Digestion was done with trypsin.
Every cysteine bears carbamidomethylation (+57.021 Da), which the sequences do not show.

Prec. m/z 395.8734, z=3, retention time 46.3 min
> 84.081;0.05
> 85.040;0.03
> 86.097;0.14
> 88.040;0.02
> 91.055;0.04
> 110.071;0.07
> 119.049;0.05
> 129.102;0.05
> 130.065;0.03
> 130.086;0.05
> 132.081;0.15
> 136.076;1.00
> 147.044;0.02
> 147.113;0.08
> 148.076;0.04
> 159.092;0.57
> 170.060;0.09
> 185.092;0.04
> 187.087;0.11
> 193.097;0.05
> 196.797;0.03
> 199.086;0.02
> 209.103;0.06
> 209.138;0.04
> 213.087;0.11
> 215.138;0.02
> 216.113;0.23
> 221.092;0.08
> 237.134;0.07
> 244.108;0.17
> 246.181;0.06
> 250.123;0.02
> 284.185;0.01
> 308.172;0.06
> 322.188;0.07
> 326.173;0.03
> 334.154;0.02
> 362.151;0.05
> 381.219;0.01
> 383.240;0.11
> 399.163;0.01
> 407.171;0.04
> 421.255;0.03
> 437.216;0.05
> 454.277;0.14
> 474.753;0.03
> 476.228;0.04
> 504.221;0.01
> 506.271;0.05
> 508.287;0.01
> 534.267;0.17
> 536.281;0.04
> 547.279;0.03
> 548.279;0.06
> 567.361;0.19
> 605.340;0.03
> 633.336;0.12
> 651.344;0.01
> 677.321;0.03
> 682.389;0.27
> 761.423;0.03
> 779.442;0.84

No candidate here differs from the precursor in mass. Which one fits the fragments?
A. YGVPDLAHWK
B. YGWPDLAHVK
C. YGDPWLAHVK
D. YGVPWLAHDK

(B)
Counting the matched b and y ions gives 2 for A, 11 for B, 7 for C and 2 for D.

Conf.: 99%
What each peak is: 147.113 -> y1 | 246.181 -> y2 | 383.240 -> y3 | 454.277 -> y4 | 567.361 -> y5 | 284.185 -> y5++ | 682.389 -> y6 | 779.442 -> y7 | 221.092 -> b2 | 407.171 -> b3 | 504.221 -> b4 | 129.102 -> y1-H2O | 130.086 -> y1-NH3 | 761.423 -> y7-H2O | 381.219 -> y7-H2O++ | 474.753 -> y8-NH3++ | 193.097 -> a2 | 476.228 -> a4 | 185.092 -> internal-PD-CO | 209.103 -> internal-AH | 209.138 -> internal-HV-CO | 213.087 -> internal-PD | 216.113 -> internal-GW-CO | 237.134 -> internal-HV | 244.108 -> internal-GW | 308.172 -> internal-AHV | 322.188 -> internal-LAH | 326.173 -> internal-PDL | 399.163 -> internal-WPD | 421.255 -> internal-LAHV | 437.216 -> internal-DLAH | 534.267 -> internal-PDLAH | 633.336 -> internal-PDLAHV | 84.081 -> imm K-NH3 | 86.097 -> imm L/I | 88.040 -> imm D | 110.071 -> imm H | 136.076 -> imm Y | 159.092 -> imm W